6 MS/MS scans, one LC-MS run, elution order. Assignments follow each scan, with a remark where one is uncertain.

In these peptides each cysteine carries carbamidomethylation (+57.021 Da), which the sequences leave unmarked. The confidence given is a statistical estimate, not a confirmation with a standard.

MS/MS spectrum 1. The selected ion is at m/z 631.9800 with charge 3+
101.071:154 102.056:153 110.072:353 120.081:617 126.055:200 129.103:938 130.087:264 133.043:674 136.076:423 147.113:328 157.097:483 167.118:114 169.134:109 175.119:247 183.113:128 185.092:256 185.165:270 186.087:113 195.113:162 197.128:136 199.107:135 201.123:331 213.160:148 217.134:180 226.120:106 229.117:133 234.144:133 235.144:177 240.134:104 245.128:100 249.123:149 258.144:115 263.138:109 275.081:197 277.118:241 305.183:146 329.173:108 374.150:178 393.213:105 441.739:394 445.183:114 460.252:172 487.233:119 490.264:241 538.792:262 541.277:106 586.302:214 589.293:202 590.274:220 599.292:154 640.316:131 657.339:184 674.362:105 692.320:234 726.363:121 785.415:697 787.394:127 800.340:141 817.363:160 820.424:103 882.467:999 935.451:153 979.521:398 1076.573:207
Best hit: VLCNVACPPPPVEGQQK as its M+1 isotope
Match probability: 0.90
Peak identities: imm(Q) 101.071, imm(E) 102.056, y1-H2O 129.103, y1-NH3 130.087, imm(C(cam)) 133.043, y1 147.113, a2 185.165, b2 213.160, y2-NH3 258.144, internal-CNV 374.150, y7 2+ 393.213, y8 2+ 441.739, internal-CNVA 445.183, y4 460.252, b4 487.233, y9 2+ 490.264, y10 2+ 538.792, b5 586.302, y5 589.293, b6-NH3 640.316, b6 657.339, y7 785.415, b7-NH3 800.340, b7 817.363, y8 882.467, y9 979.521, y10 1076.573

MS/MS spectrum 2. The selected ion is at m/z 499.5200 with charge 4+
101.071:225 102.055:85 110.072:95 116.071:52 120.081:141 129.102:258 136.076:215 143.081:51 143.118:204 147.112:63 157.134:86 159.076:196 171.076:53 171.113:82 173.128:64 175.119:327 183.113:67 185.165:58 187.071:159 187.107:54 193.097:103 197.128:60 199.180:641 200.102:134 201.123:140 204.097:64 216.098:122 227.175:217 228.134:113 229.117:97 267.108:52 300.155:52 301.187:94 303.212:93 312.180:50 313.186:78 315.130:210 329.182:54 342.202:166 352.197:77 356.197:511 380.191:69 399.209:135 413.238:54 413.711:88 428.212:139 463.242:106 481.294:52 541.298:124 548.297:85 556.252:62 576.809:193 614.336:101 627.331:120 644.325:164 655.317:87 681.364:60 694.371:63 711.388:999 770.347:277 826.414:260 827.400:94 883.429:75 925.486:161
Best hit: LLDAQLSTGGIVDPSKSHR as its M+1 isotope
Match probability: 0.80
Other contenders: LLDAQ[Deamidated]LSTGGIVDPSKSHR (0.05)
A deamidated peptide is hard to tell from a heavier isotope of the unmodified one.
Peak identities, assuming the first: imm(Q) 101.071, imm(H) 110.072, internal-GI-CO 143.118, internal-TG 159.076, internal-GI 171.113, internal-LS-CO 173.128, y1 175.119, internal-LS-H2O 183.113, internal-DA 187.071, a2 199.180, internal-AQ 200.102, internal-LS 201.123, internal-TGG 216.098, b2 227.175, internal-GGI 228.134, internal-LD 229.117, internal-LDA 300.155, y2 312.180, internal-AQL 313.186, internal-DAQ 315.130, internal-QLS 329.182, b3 342.202, y6 2+ 356.197, y3 399.209, b4 413.238, y7 2+ 413.711, internal-LDAQ 428.212, y8 2+ 463.242, b5 541.298, y10 2+ 548.297, y11 2+ 576.809, y5 614.336, y12 2+ 627.331, y6 711.388, y7 826.414, y8 925.486

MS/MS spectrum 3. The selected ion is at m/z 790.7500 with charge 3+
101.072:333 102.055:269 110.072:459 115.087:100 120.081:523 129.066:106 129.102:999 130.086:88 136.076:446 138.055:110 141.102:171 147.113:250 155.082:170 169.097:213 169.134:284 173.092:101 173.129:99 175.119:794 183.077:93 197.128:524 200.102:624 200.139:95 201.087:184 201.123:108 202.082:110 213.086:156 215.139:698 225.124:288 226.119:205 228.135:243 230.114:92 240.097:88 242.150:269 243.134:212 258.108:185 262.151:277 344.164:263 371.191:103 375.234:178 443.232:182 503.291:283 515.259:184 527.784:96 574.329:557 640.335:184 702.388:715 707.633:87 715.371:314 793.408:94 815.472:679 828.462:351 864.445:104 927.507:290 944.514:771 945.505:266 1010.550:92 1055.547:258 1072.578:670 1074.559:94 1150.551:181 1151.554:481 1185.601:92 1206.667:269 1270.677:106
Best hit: EIEDKPVATSNIQELQAQISR as its M+1 isotope
Match probability: 0.90
Peak identities: imm(Q) 101.072, a1 102.055, internal-AT-H2O 155.082, internal-PV-CO 169.134, internal-AT 173.092, internal-IS-CO 173.129, y1 175.119, internal-PV 197.128, internal-QA 200.102, internal-NI-CO 200.139, internal-IS 201.123, internal-SN 202.082, a2 215.139, b2-H2O 225.124, internal-NI 228.135, internal-QE-CO 230.114, internal-QE-H2O 240.097, internal-IQ 242.150, b2 243.134, internal-QE 258.108, y2 262.151, internal-IQE 371.191, y3 375.234, y4 503.291, y9-H2O 2+ 527.784, y5 574.329, b12-H2O 2+ 640.335, y6 702.388, b7-H2O 793.408, y7 815.472, b8-H2O 864.445, y8 944.514, y9-NH3 1055.547, y9 1072.578

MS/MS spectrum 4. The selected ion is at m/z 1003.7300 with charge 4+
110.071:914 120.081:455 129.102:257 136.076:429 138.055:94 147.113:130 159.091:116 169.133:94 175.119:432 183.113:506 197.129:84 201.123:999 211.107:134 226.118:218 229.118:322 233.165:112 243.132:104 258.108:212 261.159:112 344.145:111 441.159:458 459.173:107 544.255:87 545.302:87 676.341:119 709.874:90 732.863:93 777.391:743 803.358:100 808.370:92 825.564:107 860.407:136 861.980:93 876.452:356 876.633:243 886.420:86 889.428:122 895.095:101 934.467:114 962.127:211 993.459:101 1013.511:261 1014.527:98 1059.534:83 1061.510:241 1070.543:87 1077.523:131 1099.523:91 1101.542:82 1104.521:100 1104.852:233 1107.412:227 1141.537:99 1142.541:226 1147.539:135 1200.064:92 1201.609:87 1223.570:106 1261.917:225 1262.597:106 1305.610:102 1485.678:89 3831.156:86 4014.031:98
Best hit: EVDDLEQWIAEREVVAGSHELGQDYEHVTMLQER as its M+1 isotope
Match probability: 0.80
Peak identities: imm(H) 110.071, imm(Y) 136.076, imm(W) 159.091, y1 175.119, a2 201.123, b2-H2O 211.107, b2 229.118, internal-LE 243.132, internal-EQ 258.108, b3 344.145, b4-H2O 441.159, b4 459.173, y4 545.302, y5 676.341, y6 777.391, y13 2+ 803.358, y7 876.452, y23 3+ 895.095, y8 1013.511, y27 3+ 1061.510, y20-NH3 2+ 1141.537, y9 1142.541, b22-NH3 2+ 1223.570, y10 1305.610

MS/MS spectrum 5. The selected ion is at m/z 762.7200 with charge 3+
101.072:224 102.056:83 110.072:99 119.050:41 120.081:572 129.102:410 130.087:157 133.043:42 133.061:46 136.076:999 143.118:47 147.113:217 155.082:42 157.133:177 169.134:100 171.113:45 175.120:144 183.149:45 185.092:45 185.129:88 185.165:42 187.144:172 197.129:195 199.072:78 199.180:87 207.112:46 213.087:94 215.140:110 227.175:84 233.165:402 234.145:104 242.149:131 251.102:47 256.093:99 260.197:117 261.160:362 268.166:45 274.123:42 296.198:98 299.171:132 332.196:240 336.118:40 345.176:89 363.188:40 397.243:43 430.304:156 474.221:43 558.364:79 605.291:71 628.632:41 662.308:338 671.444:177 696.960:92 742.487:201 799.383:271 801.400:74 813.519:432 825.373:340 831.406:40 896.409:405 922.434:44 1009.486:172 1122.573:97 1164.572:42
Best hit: FLAITTDCLQILAYGNQESK as its M+1 isotope
Match probability: 0.75
Other contenders: FLAITTDCLQ[Deamidated]ILAYGNQESK (0.05); FLAITTDCLQ[Deamidated]LLAYGNQESK (0.05)
Peak identities, assuming the first: imm(Q) 101.072, imm(E) 102.056, imm(F) 120.081, y1-H2O 129.102, y1-NH3 130.087, imm(C(cam)) 133.043, imm(Y) 136.076, y1 147.113, internal-LA-CO 157.133, internal-LA 185.129, internal-IT-CO 187.144, internal-IT-H2O 197.129, internal-IL-CO 199.180, internal-IT 215.140, internal-IL 227.175, a2 233.165, y2 234.145, internal-LQ 242.149, b2 261.160, internal-CL 274.123, b3 332.196, y3-H2O 345.176, y3 363.188, y4-NH3 474.221, y5 605.291, y6 662.308, y7 825.373, y8 896.409, b8 922.434, y9 1009.486, y10 1122.573

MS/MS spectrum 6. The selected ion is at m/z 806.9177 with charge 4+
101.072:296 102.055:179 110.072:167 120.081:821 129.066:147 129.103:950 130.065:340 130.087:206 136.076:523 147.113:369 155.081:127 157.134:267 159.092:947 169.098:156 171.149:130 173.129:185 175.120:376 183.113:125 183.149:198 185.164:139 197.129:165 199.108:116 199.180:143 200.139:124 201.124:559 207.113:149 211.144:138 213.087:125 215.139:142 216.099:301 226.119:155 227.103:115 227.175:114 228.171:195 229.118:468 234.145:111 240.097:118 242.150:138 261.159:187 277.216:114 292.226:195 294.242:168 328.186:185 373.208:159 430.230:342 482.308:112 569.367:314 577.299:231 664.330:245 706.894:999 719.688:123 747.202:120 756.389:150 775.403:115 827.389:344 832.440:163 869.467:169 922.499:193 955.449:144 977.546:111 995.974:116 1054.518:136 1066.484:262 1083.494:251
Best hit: DIVKLPEKLLFSQGCNWIQQYSFGPEK
Match probability: 0.90
Mass error: +1.3 ppm
Peak identities: imm(Q) 101.072, imm(E) 102.055, imm(F) 120.081, y1-H2O 129.103, y1-NH3 130.087, imm(Y) 136.076, y1 147.113, internal-GP 155.081, imm(W) 159.092, internal-LP-CO 183.149, internal-PE-CO 199.108, internal-LL-CO 199.180, a2 201.124, internal-LP 211.144, internal-SQ 216.099, internal-PE 227.103, internal-LL 227.175, internal-VK 228.171, b2 229.118, internal-IQ 242.150, internal-LF 261.159, b3 328.186, y3 373.208, y4 430.230, b5 569.367, y5 577.299, y6 664.330, y7 827.389, y8 955.449, y9-NH3 1066.484

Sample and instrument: Species of origin: Homo sapiens. Sample conditions: material: peripheral blood mononuclear cells; treatment: untreated control; extract: nuclear proteins; method: Q Exactive LC-MS/MS. Proteins were cut into peptides with trypsin. Peptides were fragmented with HCD.